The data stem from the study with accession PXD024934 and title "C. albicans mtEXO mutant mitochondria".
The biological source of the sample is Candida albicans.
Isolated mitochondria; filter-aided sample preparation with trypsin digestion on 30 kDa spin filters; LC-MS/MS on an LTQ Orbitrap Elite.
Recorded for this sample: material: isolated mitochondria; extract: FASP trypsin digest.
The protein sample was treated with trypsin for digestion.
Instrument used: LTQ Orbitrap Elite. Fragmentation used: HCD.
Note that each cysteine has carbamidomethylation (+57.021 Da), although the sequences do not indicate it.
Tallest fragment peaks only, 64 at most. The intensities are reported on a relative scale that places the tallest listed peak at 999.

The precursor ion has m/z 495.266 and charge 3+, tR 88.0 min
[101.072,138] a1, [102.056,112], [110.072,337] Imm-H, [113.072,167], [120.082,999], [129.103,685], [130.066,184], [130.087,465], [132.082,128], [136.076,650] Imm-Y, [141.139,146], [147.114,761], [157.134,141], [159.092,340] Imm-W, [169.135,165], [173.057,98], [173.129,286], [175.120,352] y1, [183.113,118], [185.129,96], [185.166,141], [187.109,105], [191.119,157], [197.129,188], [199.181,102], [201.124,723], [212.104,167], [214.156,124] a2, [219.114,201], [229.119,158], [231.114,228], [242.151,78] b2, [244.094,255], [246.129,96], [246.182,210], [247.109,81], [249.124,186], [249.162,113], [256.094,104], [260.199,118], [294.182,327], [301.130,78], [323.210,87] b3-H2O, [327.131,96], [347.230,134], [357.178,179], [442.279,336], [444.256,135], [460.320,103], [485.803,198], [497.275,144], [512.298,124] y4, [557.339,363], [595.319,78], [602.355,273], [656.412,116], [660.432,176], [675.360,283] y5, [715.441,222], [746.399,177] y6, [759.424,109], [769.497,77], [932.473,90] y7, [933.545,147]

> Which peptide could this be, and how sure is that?
QLVPNWAYSHLR (prob. 0.99)

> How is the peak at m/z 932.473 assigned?
The m/z 932.473 peak is y7, meaning the last 7 residues (WAYSHLR), charge 1+.

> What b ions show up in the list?
b2.

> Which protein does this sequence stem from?
Protein kinase domain-containing protein (RIM111, A0A1D8PH46), residues 662 to 673 (other genes whose proteins hold it: 1).